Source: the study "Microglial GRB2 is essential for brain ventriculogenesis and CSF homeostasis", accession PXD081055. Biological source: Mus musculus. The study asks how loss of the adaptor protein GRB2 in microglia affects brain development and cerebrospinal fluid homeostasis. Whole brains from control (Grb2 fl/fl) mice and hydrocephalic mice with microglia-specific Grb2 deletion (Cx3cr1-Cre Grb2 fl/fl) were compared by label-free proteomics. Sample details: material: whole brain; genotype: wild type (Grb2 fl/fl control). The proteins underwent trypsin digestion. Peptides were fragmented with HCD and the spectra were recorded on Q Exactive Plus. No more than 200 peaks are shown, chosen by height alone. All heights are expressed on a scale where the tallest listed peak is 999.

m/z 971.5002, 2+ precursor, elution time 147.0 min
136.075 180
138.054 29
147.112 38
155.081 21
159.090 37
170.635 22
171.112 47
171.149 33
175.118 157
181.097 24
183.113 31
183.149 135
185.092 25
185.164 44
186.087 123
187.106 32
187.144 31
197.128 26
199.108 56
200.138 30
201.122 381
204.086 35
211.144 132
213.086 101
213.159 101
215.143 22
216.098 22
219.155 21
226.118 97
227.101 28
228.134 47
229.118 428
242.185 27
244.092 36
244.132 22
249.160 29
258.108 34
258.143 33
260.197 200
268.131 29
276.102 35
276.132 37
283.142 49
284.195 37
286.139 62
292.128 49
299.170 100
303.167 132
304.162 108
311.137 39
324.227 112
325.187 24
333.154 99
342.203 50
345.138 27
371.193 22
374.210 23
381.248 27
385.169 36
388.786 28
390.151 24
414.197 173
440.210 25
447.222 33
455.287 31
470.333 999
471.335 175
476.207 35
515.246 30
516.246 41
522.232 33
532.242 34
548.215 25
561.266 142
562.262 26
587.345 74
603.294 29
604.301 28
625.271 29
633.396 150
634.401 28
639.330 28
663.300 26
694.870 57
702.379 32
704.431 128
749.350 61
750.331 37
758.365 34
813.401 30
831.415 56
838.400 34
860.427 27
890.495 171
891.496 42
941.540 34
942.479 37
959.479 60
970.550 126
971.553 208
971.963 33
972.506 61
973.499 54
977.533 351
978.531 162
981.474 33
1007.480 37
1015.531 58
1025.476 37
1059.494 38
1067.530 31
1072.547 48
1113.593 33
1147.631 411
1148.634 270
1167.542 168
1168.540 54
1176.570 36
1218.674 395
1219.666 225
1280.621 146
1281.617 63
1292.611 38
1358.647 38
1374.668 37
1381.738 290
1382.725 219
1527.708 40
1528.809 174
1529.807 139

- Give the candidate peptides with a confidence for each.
  DLGQFYAGLSGEAYPIIK
Posterior probability: 99%

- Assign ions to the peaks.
  136.075	immonium Y
147.112	y1
171.112	LG internal
183.149	PI-CO internal
186.087	GQ internal
201.122	a2
211.144	PI internal
229.118	b2
242.185	y2-H2O
258.108	GEA internal
258.143	a3
260.197	y2
268.131	b3-H2O
276.132	QF internal
283.142	FY-CO internal
286.139	b3
292.128	YAG internal
299.170	LGQ internal
311.137	FY internal
324.227	PII internal
333.154	GQF internal
345.138	SGEA internal
374.210	YPI internal
414.197	b4
470.333	y4
471.335	y4 isotope
561.266	b5
633.396	y5
634.401	y5 isotope
704.431	y6
890.495	y8
891.496	y8 isotope
977.533	y9
978.531	y9 isotope
1147.631	y11
1148.634	y11 isotope
1218.674	y12
1381.738	y13
1528.809	y14
1529.807	y14 isotope